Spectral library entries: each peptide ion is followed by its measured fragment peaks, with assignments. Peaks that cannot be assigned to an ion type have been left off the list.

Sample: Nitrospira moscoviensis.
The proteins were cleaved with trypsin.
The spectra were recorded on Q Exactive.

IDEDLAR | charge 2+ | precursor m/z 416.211
m_z 84.044 relInt 41 assignment E-H2O immonium
m_z 86.096 relInt 1000 assignment L/I immonium
m_z 102.055 relInt 46 assignment E immonium
m_z 112.087 relInt 21 assignment R-NH3 immonium
m_z 158.092 relInt 36 assignment y1-NH3
m_z 175.118 relInt 200 assignment y1
m_z 201.122 relInt 75 assignment a2
m_z 229.115 relInt 42 assignment b2
m_z 246.154 relInt 26 assignment y2
m_z 359.237 relInt 58 assignment y3
m_z 474.262 relInt 34 assignment y4
m_z 603.306 relInt 76 assignment y5
m_z 718.334 relInt 101 assignment y6
Confidence: 99%